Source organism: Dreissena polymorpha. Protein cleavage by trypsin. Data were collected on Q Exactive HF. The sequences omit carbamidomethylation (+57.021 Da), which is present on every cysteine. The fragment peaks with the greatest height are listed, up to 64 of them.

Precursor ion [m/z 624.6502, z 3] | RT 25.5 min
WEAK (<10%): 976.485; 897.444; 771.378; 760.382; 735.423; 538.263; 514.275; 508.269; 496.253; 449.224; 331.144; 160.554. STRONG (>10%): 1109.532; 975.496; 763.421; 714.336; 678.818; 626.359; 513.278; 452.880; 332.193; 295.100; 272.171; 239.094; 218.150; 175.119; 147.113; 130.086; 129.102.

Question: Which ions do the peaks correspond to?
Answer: 129.102 = y1-H2O; 130.086 = y1-NH3; 147.113 = y1; 218.150 = y2; 332.193 = y3; 449.224 = y8²⁺; 496.253 = b4-NH3; 513.278 = b4; 626.359 = b5; 678.818 = b11²⁺; 714.336 = b12²⁺; 735.423 = a6; 760.382 = y7; 763.421 = b6; 897.444 = y8; 975.496 = b8; 1109.532 = y10

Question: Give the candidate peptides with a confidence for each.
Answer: RLQDIHPDHEDAINAK
How sure: 99%

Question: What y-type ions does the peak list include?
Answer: y1, y2, y3, y7, y8 and y10.